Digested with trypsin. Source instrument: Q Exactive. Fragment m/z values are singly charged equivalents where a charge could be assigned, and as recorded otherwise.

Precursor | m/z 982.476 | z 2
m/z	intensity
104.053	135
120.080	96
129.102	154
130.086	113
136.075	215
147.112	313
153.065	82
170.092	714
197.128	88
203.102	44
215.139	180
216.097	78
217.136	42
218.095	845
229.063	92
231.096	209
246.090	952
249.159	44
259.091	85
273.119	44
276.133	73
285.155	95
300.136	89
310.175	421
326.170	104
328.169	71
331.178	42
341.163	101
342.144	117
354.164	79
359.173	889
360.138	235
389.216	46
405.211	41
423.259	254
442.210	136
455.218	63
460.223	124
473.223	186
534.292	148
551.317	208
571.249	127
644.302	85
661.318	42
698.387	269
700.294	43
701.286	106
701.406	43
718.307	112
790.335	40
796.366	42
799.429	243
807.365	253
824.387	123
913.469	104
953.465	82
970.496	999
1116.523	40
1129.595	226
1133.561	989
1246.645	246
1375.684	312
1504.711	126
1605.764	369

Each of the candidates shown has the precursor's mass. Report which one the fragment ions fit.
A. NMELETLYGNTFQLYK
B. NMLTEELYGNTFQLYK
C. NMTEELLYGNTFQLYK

Answer B: NMLTEELYGNTFQLYK.

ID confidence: confident
Assignments: {"y1": 147.112, "y2": 310.175, "y3": 423.259, "y4": 551.317, "y5": 698.387, "y6": 799.429, "y7": 913.469, "y8": 970.496, "y9": 1133.561, "y10": 1246.645, "y11": 1375.684, "y12": 1504.711, "y13": 1605.764, "b2": 246.090, "b3": 359.173, "b4": 460.223, "b6": 718.307, "y1-H2O": 129.102, "y1-NH3": 130.086, "y4-NH3": 534.292, "y8-NH3": 953.465, "y9-NH3": 1116.523, "b2-NH3": 229.063, "b3-H2O": 341.163, "b3-NH3": 342.144, "b4-H2O": 442.210, "b5-H2O": 571.249, "b6-H2O": 700.294, "b6-NH3": 701.286, "a2": 218.095, "a3": 331.178, "internal LT-H2O": 197.128, "internal TE-CO": 203.102, "internal LT": 215.139, "internal NT": 216.097, "internal TE": 231.096, "internal EE": 259.091, "internal GNT": 273.119, "internal FQ": 276.133, "internal TEE": 360.138, "internal FQL": 389.216, "internal QLY": 405.211, "internal LTEE": 473.223, "Imm-M": 104.053, "Imm-F": 120.080, "Imm-Y": 136.075}